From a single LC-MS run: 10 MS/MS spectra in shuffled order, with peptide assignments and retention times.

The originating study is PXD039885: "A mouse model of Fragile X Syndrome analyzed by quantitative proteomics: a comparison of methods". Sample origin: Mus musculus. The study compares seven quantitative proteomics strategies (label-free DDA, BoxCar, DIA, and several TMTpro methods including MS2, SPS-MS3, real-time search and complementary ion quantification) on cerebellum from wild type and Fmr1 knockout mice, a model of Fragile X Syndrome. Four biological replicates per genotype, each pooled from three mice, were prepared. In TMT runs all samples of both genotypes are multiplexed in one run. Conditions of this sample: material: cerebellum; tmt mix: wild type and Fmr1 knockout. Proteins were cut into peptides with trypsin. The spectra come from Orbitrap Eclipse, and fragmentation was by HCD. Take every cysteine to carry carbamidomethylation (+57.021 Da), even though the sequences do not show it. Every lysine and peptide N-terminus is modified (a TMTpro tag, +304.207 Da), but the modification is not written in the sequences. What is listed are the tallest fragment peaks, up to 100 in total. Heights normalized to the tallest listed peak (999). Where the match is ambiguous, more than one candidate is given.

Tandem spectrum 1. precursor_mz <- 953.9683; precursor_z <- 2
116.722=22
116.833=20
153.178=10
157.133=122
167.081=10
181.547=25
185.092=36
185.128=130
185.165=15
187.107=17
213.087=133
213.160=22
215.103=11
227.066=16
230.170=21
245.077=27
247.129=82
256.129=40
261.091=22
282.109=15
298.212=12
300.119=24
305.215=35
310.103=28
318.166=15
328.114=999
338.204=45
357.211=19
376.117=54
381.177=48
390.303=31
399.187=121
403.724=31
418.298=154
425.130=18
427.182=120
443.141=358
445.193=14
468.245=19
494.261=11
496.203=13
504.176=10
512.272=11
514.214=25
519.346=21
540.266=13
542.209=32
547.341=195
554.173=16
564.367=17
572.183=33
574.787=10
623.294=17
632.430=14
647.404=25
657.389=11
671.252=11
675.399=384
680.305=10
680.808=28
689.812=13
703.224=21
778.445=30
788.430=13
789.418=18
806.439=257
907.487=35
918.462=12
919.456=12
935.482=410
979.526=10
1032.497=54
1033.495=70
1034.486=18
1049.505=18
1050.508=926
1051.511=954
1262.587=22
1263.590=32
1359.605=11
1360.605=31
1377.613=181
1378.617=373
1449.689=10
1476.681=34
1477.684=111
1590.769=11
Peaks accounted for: y2 at 247.129, y3 at 318.166, b1 at 418.298, b2 at 547.341, b3 at 675.399, b4 at 806.439, b5 at 935.482, b6 at 1050.508, b8 at 1262.587, b9 at 1377.613, b10 at 1476.681, b3-H2O at 657.389, b4-H2O at 788.430, b4-NH3 at 789.418, b5-NH3 at 918.462, b6-H2O at 1032.497, b9-H2O at 1359.605, a1 at 390.303, a2 at 519.346, a3 at 647.404, a4 at 778.445, a5 at 907.487, internal-IAL at 298.212, internal-DPD at 328.114, internal-MED at 376.117, internal-PDDV at 427.182, internal-DPDD at 443.141, internal-QMED at 504.176, internal-PDDVI at 540.266, whole tag at 305.215, b6 iso1 at 1051.511, b8 iso1 at 1263.590
Putative peptide: LEQMEDPDDVIALD
Probability: 99%
Close rivals: none
RT: 65.2 min

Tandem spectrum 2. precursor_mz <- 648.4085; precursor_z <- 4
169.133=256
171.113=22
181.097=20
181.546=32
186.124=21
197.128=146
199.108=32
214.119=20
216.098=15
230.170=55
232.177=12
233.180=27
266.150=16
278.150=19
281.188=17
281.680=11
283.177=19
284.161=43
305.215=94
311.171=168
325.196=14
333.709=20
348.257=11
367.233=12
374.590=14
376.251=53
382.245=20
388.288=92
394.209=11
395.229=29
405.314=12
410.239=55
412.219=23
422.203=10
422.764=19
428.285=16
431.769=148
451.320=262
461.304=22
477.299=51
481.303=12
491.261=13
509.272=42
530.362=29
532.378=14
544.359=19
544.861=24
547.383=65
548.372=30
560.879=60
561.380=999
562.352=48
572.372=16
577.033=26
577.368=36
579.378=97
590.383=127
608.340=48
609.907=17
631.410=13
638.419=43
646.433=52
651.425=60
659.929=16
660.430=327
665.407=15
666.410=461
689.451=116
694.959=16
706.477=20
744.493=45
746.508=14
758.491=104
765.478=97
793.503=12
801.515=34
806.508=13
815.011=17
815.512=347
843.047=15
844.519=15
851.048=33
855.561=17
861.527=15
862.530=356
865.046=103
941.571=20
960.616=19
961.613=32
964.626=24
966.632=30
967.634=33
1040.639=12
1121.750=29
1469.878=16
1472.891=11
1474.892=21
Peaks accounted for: y1 at 451.320, y2 at 579.378, y3 at 666.410, y3²⁺ at 333.709, y4 at 765.478, y5 at 862.530, y5²⁺ at 431.769, y6²⁺ at 481.303, b1 at 376.251, b2 at 477.299, b3 at 590.383, b4 at 689.451, b5 at 1121.750, b5²⁺ at 561.380, b6²⁺ at 609.907, b7²⁺ at 660.430, b9²⁺ at 758.491, b10²⁺ at 815.512, b11²⁺ at 865.046, y2-NH3 at 562.352, y2-NH3²⁺ at 281.680, y3-NH3²⁺ at 325.196, y5-H2O at 844.519, y5-H2O²⁺ at 422.764, b3-H2O at 572.372, b7-H2O²⁺ at 651.425, b10-H2O²⁺ at 806.508, a1 at 348.257, internal-PV-CO at 169.133, internal-PT-CO at 171.113, internal-PT-H2O at 181.097, internal-VN-CO at 186.124, internal-PV at 197.128, internal-PT at 199.108, internal-VN at 214.119, internal-SQ at 216.098, internal-PVS-H2O at 266.150, internal-PVS at 284.161, internal-PVN at 311.171, internal-PTPV at 395.229, internal-PVNV at 410.239, internal-TPVN at 412.219, internal-PTPVN at 509.272, internal-KP at 530.362, internal-VK at 532.378, internal-PTPVNV at 608.340, internal-KPT at 631.410, internal-TLVK at 746.508, whole tag at 305.215
Putative peptide: ATLVKPTPVNVPVSQK
Probability: 99%
Close rivals: none
RT: 41.9 min

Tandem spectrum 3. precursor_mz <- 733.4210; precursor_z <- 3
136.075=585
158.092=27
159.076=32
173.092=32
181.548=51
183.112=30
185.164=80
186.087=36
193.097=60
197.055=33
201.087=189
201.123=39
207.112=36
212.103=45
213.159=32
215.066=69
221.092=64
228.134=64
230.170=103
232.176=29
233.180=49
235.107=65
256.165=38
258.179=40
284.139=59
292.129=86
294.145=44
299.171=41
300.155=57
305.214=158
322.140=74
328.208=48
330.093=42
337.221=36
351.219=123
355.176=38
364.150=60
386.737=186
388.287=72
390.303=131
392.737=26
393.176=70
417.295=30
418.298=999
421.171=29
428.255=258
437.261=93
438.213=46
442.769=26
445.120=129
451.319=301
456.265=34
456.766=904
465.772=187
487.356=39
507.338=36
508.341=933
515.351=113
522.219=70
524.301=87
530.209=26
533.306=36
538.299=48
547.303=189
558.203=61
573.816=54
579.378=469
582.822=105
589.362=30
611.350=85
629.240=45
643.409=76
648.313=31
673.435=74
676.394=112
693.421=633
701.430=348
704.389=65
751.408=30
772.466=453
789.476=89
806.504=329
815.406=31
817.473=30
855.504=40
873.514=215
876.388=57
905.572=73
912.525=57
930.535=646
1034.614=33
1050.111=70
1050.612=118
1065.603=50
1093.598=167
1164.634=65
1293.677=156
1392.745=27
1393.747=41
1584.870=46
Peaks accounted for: y1 at 451.319, y2 at 508.341, y3 at 579.378, y4 at 693.421, y5 at 806.504, y6 at 905.572, y7 at 1034.614, b1 at 418.298, b2 at 515.351, b3 at 701.430, b4 at 772.466, b5 at 873.514, b6 at 930.535, b7 at 1093.598, b8 at 1164.634, b9 at 1293.677, b10 at 1392.745, y4-NH3 at 676.394, y5-NH3 at 789.476, b5-H2O at 855.504, b6-H2O at 912.525, a1 at 390.303, a2 at 487.356, a3 at 673.435, a7 at 1065.603, internal-NA-CO at 158.092, internal-TG at 159.076, internal-AT at 173.092, internal-VI-CO at 185.164, internal-NA at 186.087, internal-GY-CO at 193.097, internal-AE at 201.087, internal-YA-CO at 207.112, internal-VI at 213.159, internal-GY at 221.092, internal-IN at 228.134, internal-YA at 235.107, internal-PW at 284.139, internal-GYA at 292.129, internal-INA at 299.171, internal-AEV at 300.155, internal-TGY at 322.140, internal-PWA at 355.176, internal-YAE at 364.150, internal-ATGY at 393.176, internal-GYAE at 421.171, imm. Y at 136.075, whole tag at 305.214, b10 iso1 at 1393.747
Putative peptide: LPWATGYAEVINAGK
Probability: 99%
Close rivals: none
RT: 60.7 min

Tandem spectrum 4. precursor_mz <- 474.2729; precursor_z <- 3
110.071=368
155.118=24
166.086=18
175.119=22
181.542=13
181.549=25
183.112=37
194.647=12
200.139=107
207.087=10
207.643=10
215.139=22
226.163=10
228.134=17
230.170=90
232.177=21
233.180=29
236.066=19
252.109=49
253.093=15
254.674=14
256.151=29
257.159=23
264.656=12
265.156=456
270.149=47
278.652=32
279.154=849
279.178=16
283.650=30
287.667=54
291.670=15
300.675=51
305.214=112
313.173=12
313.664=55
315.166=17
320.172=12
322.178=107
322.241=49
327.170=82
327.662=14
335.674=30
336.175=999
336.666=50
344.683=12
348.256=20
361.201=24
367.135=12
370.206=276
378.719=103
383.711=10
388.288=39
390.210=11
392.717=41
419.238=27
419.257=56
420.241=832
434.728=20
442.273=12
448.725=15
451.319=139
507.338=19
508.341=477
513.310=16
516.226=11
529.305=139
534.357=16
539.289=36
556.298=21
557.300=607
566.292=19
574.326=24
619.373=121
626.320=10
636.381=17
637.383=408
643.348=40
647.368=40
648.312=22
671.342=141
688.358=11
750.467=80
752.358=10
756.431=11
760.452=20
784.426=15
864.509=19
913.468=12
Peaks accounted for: y1 at 451.319, y1²⁺ at 226.163, y2 at 508.341, y2²⁺ at 254.674, y3 at 637.383, y4 at 750.467, y5 at 864.509, b1 at 420.241, b2 at 557.300, b2²⁺ at 279.154, b3 at 671.342, b3²⁺ at 336.175, b4 at 784.426, b4²⁺ at 392.717, b5 at 913.468, y3-H2O at 619.373, b2-H2O at 539.289, b2-H2O²⁺ at 270.149, b3-H2O²⁺ at 327.170, b3-NH3²⁺ at 327.662, b4-H2O²⁺ at 383.711, b5-NH3²⁺ at 448.725, a2 at 529.305, a3 at 643.348, a4 at 756.431, internal-NI-CO at 200.139, internal-NI at 228.134, internal-HN at 252.109, imm. H at 110.071, whole tag at 305.214
Putative peptide: DHNIEGK
Probability: 99%
Close rivals: none
RT: 25.3 min

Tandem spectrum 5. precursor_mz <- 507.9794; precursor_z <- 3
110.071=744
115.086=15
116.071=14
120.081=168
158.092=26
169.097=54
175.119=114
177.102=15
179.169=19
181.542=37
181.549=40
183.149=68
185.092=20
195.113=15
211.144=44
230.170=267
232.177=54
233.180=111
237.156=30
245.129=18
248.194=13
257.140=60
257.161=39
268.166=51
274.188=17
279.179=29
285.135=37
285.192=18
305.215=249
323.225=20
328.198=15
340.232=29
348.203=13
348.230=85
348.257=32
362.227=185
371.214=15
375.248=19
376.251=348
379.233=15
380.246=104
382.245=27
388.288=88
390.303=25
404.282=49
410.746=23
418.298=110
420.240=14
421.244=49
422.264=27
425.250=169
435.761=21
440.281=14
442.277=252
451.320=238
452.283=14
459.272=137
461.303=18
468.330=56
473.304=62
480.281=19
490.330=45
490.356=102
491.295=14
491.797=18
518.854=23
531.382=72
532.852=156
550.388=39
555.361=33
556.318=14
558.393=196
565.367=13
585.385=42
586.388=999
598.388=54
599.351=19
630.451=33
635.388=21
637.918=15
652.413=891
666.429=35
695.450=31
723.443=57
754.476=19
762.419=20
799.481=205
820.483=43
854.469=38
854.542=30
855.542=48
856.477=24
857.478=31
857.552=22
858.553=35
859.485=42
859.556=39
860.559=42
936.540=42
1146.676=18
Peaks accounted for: y1 at 175.119, y2 at 274.188, y4 at 442.277, y5 at 555.361, y6 at 652.413, y7 at 799.481, y8 at 936.540, y10 at 1146.676, b1 at 376.251, b2 at 473.304, b3 at 586.388, b4 at 723.443, b4²⁺ at 362.227, b5²⁺ at 435.761, y1-NH3 at 158.092, y2-NH3 at 257.161, y3-NH3 at 328.198, y4-NH3 at 425.250, y6-NH3 at 635.388, a1 at 348.257, a3 at 558.393, a4 at 695.450, internal-PA at 169.097, internal-PL-CO at 183.149, internal-PL at 211.144, internal-FP at 245.129, internal-HF-CO at 257.140, internal-PAV at 268.166, internal-HF at 285.135, internal-PLH at 348.203, internal-PIPA at 379.233, imm. H at 110.071, imm. F at 120.081, whole tag at 305.215
Putative peptide: APLHFPIPAVR
Probability: 99%
Close rivals: none
RT: 46.2 min

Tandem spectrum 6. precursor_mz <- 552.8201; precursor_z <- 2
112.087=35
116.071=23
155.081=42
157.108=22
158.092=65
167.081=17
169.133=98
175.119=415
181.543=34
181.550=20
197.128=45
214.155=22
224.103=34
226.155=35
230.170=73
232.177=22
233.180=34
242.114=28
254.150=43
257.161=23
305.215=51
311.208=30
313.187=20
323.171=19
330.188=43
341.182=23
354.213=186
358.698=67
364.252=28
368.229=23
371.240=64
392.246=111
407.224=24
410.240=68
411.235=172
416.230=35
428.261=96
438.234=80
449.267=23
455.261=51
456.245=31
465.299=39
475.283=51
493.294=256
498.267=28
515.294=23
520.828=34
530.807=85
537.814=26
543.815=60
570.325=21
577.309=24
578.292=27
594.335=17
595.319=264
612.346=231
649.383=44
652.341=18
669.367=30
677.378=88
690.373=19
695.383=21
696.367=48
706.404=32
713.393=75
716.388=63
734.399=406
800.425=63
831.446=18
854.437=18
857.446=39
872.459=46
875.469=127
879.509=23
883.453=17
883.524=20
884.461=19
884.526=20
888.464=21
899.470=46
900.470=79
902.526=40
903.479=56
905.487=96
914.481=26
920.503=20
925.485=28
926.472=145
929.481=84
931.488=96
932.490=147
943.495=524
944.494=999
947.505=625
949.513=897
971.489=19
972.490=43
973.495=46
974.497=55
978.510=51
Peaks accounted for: y1 at 175.119, y3 at 371.240, y4 at 428.261, y5 at 515.294, y6 at 612.346, y7 at 713.393, b1 at 392.246, b2 at 493.294, b4 at 677.378, b5 at 734.399, b6 at 831.446, y1-H2O at 157.108, y1-NH3 at 158.092, y2-NH3 at 257.161, y3-NH3 at 354.213, y4-NH3 at 411.235, y5-NH3 at 498.267, y6-H2O at 594.335, y6-NH3 at 595.319, y7-H2O at 695.383, y7-NH3 at 696.367, b2-H2O at 475.283, b5-H2O at 716.388, a1 at 364.252, a2 at 465.299, a4 at 649.383, a5 at 706.404, parent-H2O²⁺ at 543.815, internal-PSG-H2O at 224.103, internal-PSG at 242.114, internal-GPV at 254.150, internal-SGPV at 341.182, internal-PSGPV at 438.234, imm. R-NH3 at 112.087, whole tag at 305.215
Putative peptide: STPSGPVR
Probability: 99%
Close rivals: none
RT: 25.1 min

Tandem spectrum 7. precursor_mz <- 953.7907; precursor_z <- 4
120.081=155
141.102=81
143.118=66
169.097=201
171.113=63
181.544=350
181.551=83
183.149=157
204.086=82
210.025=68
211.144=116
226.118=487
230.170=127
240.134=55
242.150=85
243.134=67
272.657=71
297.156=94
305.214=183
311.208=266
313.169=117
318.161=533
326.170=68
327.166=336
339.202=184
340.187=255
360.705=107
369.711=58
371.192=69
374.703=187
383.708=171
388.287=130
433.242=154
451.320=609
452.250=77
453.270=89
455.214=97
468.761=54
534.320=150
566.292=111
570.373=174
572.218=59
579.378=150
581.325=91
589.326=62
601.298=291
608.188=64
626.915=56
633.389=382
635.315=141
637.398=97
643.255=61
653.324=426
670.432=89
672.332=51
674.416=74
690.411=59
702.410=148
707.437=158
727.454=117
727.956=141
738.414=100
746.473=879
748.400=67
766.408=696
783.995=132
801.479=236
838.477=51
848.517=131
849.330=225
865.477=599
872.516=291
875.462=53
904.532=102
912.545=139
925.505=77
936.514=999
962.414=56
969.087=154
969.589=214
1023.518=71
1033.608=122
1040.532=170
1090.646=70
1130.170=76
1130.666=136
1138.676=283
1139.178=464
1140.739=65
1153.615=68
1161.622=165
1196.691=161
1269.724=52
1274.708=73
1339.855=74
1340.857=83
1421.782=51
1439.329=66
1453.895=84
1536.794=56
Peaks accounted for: y1 at 451.320, y2 at 579.378, y3 at 707.437, y4²⁺ at 570.373, y5²⁺ at 626.915, y6 at 1339.855, y6²⁺ at 670.432, y7 at 1453.895, y7²⁺ at 727.454, y8²⁺ at 783.995, y9²⁺ at 848.517, y10²⁺ at 912.545, y11²⁺ at 969.087, y12²⁺ at 1033.608, y14²⁺ at 1138.676, y16²⁺ at 1269.724, b1 at 452.250, b2 at 566.292, b3 at 653.324, b4 at 766.408, b5 at 865.477, b6 at 936.514, b9 at 1161.622, b10 at 1274.708, b11 at 1421.782, b12 at 1536.794, y3-NH3 at 690.411, y14-NH3²⁺ at 1130.170, b3-CH4SO at 589.326, b3-H2O at 635.315, b4-CH4SO at 702.410, b4-H2O at 748.400, b5-CH4SO at 801.479, b6-CH4SO at 872.516, a4 at 738.414, internal-PAG at 226.118, internal-APA at 240.134, internal-AGI at 242.150, internal-APAG at 297.156, internal-DPL at 326.170, internal-VAPA at 339.202, internal-PLE at 340.187, internal-ELQ at 371.192, internal-PLEL at 453.270, internal-DPLE at 455.214, internal-PLELQ at 581.325, internal-PAGIFD at 601.298, imm. F at 120.081, whole tag at 305.214, y7²⁺ iso1 at 727.956, y11²⁺ iso1 at 969.589, y14-NH3²⁺ iso1 at 1130.666, y14²⁺ iso1 at 1139.178, y6 iso1 at 1340.857
Putative peptide: M[+15.9949]NSIVAPAGIFDPLELQELNSLKQQK
Probability: 99%
Close rivals: none
RT: 63.3 min

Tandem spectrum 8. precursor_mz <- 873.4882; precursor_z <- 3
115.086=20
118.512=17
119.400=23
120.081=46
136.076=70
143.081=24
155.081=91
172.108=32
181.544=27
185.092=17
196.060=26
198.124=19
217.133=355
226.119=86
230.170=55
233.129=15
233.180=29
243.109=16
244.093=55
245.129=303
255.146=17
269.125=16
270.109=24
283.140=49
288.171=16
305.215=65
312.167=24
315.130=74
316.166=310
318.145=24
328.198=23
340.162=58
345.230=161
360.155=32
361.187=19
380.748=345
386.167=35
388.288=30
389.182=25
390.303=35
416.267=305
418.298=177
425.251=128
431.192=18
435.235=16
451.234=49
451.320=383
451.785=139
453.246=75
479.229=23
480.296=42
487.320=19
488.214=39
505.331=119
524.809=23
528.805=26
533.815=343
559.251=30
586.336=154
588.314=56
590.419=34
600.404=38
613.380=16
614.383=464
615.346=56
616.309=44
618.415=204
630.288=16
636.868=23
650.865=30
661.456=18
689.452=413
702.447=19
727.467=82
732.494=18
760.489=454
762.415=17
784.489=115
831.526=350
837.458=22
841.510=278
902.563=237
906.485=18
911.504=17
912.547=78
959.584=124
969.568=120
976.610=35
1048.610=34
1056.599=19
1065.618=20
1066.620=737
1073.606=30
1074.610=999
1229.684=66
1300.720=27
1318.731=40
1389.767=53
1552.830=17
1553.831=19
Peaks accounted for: y1 at 451.320, y2 at 614.383, y3 at 727.467, y4 at 784.489, y5 at 841.510, y6 at 912.547, y7 at 969.568, y8 at 1066.620, y8²⁺ at 533.815, y9 at 1229.684, y9²⁺ at 615.346, y10 at 1300.720, y10²⁺ at 650.865, b1 at 418.298, b2 at 505.331, b3 at 618.415, b4 at 689.452, b5 at 760.489, b6 at 831.526, b7 at 902.563, b8 at 959.584, b9 at 1074.610, b11 at 1318.731, b12 at 1389.767, b13 at 1552.830, b2-H2O at 487.320, b3-H2O at 600.404, b9-H2O at 1056.599, a1 at 390.303, a3 at 590.419, a4 at 661.456, a5 at 732.494, internal-AA-CO at 115.086, internal-AA at 143.081, internal-PG at 155.081, internal-PF-CO at 217.133, internal-PGA at 226.119, internal-GAGG at 243.109, internal-AGD at 244.093, internal-PF at 245.129, internal-GDP at 270.109, internal-PGAG at 283.140, internal-AAGD at 315.130, internal-PFA at 316.166, internal-YPG at 318.145, internal-PGAGG at 340.162, internal-DPF at 360.155, internal-AYPG at 389.182, internal-DPFA at 431.192, internal-PGAGGL at 453.246, internal-PFAY at 479.229, imm. F at 120.081, imm. Y at 136.076, whole tag at 305.215, b13 iso1 at 1553.831
Putative peptide: LSLAAAAGDPFAYPGAGGLYK
Probability: 99%
Close rivals: none
RT: 63.0 min

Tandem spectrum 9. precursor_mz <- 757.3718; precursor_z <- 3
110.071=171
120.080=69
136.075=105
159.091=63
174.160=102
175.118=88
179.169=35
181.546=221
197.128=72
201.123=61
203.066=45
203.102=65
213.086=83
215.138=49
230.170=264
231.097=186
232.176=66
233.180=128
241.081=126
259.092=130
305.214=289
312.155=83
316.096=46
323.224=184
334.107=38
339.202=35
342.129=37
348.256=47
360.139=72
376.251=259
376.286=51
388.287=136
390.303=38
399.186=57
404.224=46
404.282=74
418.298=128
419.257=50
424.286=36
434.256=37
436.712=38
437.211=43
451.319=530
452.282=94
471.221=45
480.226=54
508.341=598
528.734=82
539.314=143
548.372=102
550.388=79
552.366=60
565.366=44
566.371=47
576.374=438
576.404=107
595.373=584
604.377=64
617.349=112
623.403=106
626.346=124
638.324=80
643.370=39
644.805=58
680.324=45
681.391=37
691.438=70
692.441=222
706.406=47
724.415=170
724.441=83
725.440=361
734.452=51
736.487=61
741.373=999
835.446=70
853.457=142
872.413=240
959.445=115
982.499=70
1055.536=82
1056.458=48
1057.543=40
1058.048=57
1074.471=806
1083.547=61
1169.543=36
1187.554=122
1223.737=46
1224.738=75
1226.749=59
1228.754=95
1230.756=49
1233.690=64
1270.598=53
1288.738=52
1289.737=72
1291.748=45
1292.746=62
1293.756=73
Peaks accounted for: y1 at 451.319, y2 at 508.341, y3 at 595.373, y4 at 724.415, y5 at 853.457, y6 at 982.499, y7 at 1083.547, b1 at 376.251, b2 at 539.314, b3 at 626.346, b4 at 741.373, b5 at 872.413, b6 at 959.445, b7 at 1074.471, b8 at 1187.554, y4-H2O at 706.406, y5-H2O at 835.446, b7-H2O at 1056.458, b8-H2O at 1169.543, b9-H2O at 1270.598, a1 at 348.256, internal-LT-H2O at 197.128, internal-SD at 203.066, internal-TE-CO at 203.102, internal-TE-H2O at 213.086, internal-LT at 215.138, internal-TE at 231.097, internal-EE-H2O at 241.081, internal-EE at 259.092, internal-SDM-H2O at 316.096, internal-SDM at 334.107, internal-TEE-H2O at 342.129, internal-TEE at 360.139, imm. Y at 136.075, whole tag at 305.214
Putative peptide: AYSDMSDLTEEESGK
Probability: 99%
Close rivals: none
RT: 44.6 min

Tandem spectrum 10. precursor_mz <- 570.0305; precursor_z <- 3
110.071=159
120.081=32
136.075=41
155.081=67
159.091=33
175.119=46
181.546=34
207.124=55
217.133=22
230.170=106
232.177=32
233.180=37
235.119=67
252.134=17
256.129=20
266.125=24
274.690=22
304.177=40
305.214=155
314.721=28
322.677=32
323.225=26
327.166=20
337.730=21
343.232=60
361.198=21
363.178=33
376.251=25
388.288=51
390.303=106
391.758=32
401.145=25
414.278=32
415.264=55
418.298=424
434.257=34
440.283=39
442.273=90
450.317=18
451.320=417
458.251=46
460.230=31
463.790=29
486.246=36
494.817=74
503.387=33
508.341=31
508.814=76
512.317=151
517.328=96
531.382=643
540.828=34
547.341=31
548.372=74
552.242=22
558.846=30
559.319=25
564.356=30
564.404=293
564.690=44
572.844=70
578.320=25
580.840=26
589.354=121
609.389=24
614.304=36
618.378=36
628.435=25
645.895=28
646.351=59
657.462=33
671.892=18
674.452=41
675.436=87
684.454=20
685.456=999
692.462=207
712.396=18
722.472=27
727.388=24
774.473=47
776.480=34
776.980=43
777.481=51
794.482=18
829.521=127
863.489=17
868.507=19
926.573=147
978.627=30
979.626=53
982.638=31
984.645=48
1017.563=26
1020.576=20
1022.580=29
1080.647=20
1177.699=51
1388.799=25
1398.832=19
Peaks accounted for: y1 at 451.320, y2 at 564.404, y3 at 692.462, y4 at 829.521, y4²⁺ at 415.264, y5 at 926.573, y5²⁺ at 463.790, y6²⁺ at 512.317, y7 at 1080.647, y7²⁺ at 540.828, y8 at 1177.699, y8²⁺ at 589.354, y9²⁺ at 645.895, b1 at 418.298, b2 at 531.382, b3 at 628.435, b4 at 685.456, b7²⁺ at 508.814, b8²⁺ at 572.844, y3-H2O at 674.452, y3-NH3 at 675.436, y8-NH3²⁺ at 580.840, a1 at 390.303, a2 at 503.387, a4 at 657.462, parent-NH3³⁺ at 564.356, internal-PG at 155.081, internal-PH-CO at 207.124, internal-PH at 235.119, internal-PGP at 252.134, internal-HQ at 266.125, internal-PHQ at 363.178, internal-PPHQ at 460.230, internal-PGPPH at 486.246, internal-PGPPHQ at 614.304, imm. H at 110.071, whole tag at 305.214, parent-NH3³⁺ iso1 at 564.690
Putative peptide: LLPGPPHQLK
Probability: 99%
Close rivals: none
RT: 40.0 min